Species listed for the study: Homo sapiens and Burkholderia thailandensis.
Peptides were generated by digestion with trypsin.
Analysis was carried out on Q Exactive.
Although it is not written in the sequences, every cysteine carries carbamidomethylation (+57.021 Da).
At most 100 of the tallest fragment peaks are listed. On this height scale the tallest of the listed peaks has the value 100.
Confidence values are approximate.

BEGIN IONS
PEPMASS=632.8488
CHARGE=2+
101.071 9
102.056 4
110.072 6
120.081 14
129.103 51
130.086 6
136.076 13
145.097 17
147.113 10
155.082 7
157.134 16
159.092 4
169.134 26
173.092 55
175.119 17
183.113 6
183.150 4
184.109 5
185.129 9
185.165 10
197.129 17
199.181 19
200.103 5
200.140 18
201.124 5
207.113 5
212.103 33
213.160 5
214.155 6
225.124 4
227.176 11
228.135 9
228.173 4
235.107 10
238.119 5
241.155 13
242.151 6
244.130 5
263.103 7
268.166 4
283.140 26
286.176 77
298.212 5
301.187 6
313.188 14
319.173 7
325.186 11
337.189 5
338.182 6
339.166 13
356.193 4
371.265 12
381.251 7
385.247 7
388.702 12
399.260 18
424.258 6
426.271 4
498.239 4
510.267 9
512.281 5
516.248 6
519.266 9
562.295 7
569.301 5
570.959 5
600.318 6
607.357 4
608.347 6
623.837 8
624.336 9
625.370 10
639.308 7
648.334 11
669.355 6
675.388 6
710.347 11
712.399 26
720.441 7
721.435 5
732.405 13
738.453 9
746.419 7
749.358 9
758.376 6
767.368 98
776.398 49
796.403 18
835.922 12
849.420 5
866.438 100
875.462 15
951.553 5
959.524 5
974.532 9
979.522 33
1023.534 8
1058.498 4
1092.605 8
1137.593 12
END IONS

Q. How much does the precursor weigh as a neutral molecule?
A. The calculation (m/z − 1.00728) × 2 returns 1263.683 Da.

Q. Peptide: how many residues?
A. Residue count: 12.

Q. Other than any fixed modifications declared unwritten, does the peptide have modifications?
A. No modification to report.

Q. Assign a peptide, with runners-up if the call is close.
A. TALIVGAETFSR
Match confidence: 99%
Next best: n/a

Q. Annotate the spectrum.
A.
Imm-E: 102.056
Imm-F: 120.081
a2: 145.097
b2-H2O: 155.082
b2: 173.092
y1: 175.119
internal VGA: 228.135
b3-H2O: 268.166
b3: 286.176
internal ALI: 298.212
a4: 371.265
b4-H2O: 381.251
b4: 399.260
y4: 510.267
precursor-H2O(2+): 623.837
precursor-NH3(2+): 624.336
y5: 639.308
y6: 710.347
y7-H2O: 749.358
y7: 767.368
y8: 866.438
y9: 979.522
y10: 1092.605

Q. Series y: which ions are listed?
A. y1, y4, y5, y6, y7, y8, y9 and y10.

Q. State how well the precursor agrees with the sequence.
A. The calculated value is m/z 632.8484, and the resulting error is +0.6 ppm.

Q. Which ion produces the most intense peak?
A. What appears at m/z 866.438 is y8, namely the last 8 residues (VGAETFSR), charge 1+.

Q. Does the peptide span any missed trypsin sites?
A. No missed sites.